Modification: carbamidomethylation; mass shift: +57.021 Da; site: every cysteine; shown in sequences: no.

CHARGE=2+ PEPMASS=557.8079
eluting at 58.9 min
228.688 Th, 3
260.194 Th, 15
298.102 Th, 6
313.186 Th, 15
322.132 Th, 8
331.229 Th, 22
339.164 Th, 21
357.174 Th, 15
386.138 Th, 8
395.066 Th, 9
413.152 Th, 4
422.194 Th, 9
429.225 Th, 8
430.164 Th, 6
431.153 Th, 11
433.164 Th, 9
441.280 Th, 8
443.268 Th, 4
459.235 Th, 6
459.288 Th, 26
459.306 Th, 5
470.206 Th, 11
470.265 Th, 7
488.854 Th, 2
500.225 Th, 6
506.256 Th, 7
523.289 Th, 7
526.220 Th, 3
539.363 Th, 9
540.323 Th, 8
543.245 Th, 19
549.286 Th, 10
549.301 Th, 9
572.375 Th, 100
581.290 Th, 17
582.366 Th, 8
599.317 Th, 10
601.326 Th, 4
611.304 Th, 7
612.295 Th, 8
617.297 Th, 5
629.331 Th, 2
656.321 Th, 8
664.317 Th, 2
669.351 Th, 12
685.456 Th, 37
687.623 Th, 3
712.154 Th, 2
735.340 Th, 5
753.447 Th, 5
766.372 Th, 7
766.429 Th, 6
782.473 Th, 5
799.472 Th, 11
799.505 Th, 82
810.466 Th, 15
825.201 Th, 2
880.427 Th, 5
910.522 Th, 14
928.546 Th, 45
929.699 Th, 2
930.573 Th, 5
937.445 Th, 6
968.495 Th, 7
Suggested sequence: GEENLLQAIK
Confidence: firm, 99%
Molecular formula: C48H83N13O17 | Mass error: -1.6 ppm | Intensity explained: 61% | Backbone bonds with an ion: 8 of 9 | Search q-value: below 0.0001 | From protein: Putative auto-transporter adhesin head GIN domain-containing protein (Fjoh_2749, A5FGA3) | Precursor neutral mass: 1113.601 Da | Order taken from the database: G1-E2
What each peak is:
228.688 Th, 3 = ?
260.194 Th, 15 = y2
298.102 Th, 6 = b3-H2O
313.186 Th, 15 = int LQA
322.132 Th, 8 = ?
331.229 Th, 22 = y3
339.164 Th, 21 = int ENL-H2O
357.174 Th, 15 = int ENL
386.138 Th, 8 = ?
395.066 Th, 9 = ?
413.152 Th, 4 = ?
422.194 Th, 9 = ?
429.225 Th, 8 = ?
430.164 Th, 6 = b4
431.153 Th, 11 = ?
433.164 Th, 9 = ?
441.280 Th, 8 = y4-H2O
443.268 Th, 4 = ?
459.235 Th, 6 = ?
459.288 Th, 26 = y4
459.306 Th, 5 = ?
470.206 Th, 11 = ?
470.265 Th, 7 = ?
488.854 Th, 2 = ?
500.225 Th, 6 = ?
506.256 Th, 7 = ?
523.289 Th, 7 = ?
526.220 Th, 3 = b5-NH3
539.363 Th, 9 = ?
540.323 Th, 8 = ?
543.245 Th, 19 = b5
549.286 Th, 10 = ?
549.301 Th, 9 = p-NH3++
572.375 Th, 100 = y5
581.290 Th, 17 = ?
582.366 Th, 8 = ?
599.317 Th, 10 = ?
601.326 Th, 4 = ?
611.304 Th, 7 = ?
612.295 Th, 8 = ?
617.297 Th, 5 = ?
629.331 Th, 2 = ?
656.321 Th, 8 = b6
664.317 Th, 2 = ?
669.351 Th, 12 = ?
685.456 Th, 37 = y6
687.623 Th, 3 = ?
712.154 Th, 2 = ?
735.340 Th, 5 = ?
753.447 Th, 5 = ?
766.372 Th, 7 = b7-H2O
766.429 Th, 6 = ?
782.473 Th, 5 = y7-NH3
799.472 Th, 11 = ?
799.505 Th, 82 = y7
810.466 Th, 15 = ?
825.201 Th, 2 = ?
880.427 Th, 5 = ?
910.522 Th, 14 = y8-H2O
928.546 Th, 45 = y8
929.699 Th, 2 = ?
930.573 Th, 5 = ?
937.445 Th, 6 = ?
968.495 Th, 7 = b9

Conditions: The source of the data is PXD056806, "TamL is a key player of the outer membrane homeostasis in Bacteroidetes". Taxonomy: Flavobacterium johnsoniae. Sample details: medium: CYE medium. Proteolysis: trypsin. Data were collected on timsTOF Pro.